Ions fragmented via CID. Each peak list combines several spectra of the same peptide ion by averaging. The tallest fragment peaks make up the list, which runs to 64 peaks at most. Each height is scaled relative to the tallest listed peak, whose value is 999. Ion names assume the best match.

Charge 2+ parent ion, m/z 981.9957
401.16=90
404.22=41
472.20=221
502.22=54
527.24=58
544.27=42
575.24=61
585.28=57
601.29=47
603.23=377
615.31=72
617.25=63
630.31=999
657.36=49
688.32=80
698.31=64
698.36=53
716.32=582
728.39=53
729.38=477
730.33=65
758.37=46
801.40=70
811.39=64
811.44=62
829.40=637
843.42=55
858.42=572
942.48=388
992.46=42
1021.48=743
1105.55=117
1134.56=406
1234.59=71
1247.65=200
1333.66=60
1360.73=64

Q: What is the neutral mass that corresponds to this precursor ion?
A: Neutral mass = 2 × (m/z − 1.00728) = 1961.977 Da.

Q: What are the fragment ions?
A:
y4: 404.22
y6 +PE: 630.31
y7 +V: 729.38
y8 +E: 858.42
y9 +Y: 1021.48
y10 +L: 1134.56
y11 +L: 1247.65
y12 +L: 1360.73
b4: 401.16
b5 +A: 472.20
b6 +M: 603.23
b7 +L: 716.32
b8 +L: 829.40
b9 +L: 942.48
b10 +Y: 1105.55
b11 +E: 1234.59
b12 +V: 1333.66
b7-H2O: 698.31
b8-H2O: 811.39
a6: 575.24
a7: 688.32
a8: 801.40

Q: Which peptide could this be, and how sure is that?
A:
#1 DVADAMLLLYEVPEATGR: very strong

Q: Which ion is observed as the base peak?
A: The ion observed at m/z 630.31 is y6. It represents the last 6 residues (PEATGR), charge 1+.